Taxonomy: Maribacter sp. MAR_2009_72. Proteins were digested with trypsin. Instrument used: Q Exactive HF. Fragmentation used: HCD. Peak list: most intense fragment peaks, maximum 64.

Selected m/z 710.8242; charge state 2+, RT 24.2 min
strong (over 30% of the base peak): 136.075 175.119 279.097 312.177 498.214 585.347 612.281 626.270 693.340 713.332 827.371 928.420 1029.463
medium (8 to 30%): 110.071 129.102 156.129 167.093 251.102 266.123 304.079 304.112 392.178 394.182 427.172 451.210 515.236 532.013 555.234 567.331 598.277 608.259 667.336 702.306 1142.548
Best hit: YDLTTNTNGEHR
Reliability: firm
Modified residues: none | Molecular formula: C58H89N19O23 | Monoisotopic mass: 1419.6379 Da | Mass error: -2.8 ppm | Share of listed intensity explained: 54% | Bonds covered: 8 of 11 | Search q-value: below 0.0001 | Source protein: Na(+)-translocating NADH-quinone reductase subunit A (nqrA, A0ABY0U1D7) | Position in protein: 363-374 | Neutral mass: 1419.634 Da | Stretches of unproven order: Y1-D2, N8-E10
Ions assigned: imm H = 110.071, imm Y = 136.075, y1+ = 175.119, a2+ = 251.102, b2+ = 279.097, y2+ = 312.177, b3+ = 392.178, y9++ = 515.236, y5+ = 612.281, precursor-NH3++ = 702.306, y6+ = 713.332, y7+ = 827.371, y8+ = 928.420, y9+ = 1029.463, y10+ = 1142.548